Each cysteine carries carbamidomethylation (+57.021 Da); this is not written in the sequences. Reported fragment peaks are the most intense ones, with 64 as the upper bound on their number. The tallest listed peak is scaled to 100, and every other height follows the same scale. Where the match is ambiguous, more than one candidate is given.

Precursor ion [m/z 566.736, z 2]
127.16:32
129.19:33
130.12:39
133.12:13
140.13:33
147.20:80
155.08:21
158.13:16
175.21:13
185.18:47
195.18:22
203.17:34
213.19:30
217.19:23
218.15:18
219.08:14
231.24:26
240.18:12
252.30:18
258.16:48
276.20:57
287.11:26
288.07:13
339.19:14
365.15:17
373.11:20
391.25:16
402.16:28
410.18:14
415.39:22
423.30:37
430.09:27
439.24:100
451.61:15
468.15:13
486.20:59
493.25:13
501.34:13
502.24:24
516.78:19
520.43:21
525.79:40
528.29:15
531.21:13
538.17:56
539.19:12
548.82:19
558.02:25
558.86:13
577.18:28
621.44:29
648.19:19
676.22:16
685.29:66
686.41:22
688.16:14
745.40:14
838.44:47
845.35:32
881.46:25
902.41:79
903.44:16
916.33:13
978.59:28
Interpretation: ETGCM[Oxidation]VYEK (99%)
PTMs: oxidation on M5 | Calculated monoisotopic mass: 1131.4576 Da | Explained intensity: 45% | Backbone bonds with an ion: 8 of 8 | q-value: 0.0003 | Order taken from the database: none
Peak labels: 129.19 [y1-H2O], 147.20 [y1], 203.17 [a2], 213.19 [b2-H2O], 231.24 [b2], 276.20 [y2], 423.30 [y6++], 430.09 [b4-H2O], 439.24 [y3], 502.24 [y8++], 538.17 [y4], 539.19 [y4 iso1], 558.02 [precursor-H2O++], 577.18 [b5-H2O], 676.22 [b6-H2O], 685.29 [y5], 686.41 [y5 iso1], 845.35 [y6], 902.41 [y7], 903.44 [y7 iso1]

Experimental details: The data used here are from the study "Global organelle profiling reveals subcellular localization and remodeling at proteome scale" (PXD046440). Species in the dataset: Homo sapiens and Human coronavirus OC43. The study maps the subcellular location of human proteins by immuno-capture of organelles and subcellular structures from HEK293 cells carrying CRISPR-introduced endogenous tags, followed by mass spectrometry. It also profiles how protein localization changes after infection with coronavirus OC43. A centrifugation-based nuclear/organelle/cytosol fractionation complements the immunoprecipitations. Proteolysis: trypsin. Measured on Orbitrap Fusion Lumos (HCD). Fragment tolerance: 0.5 m/z.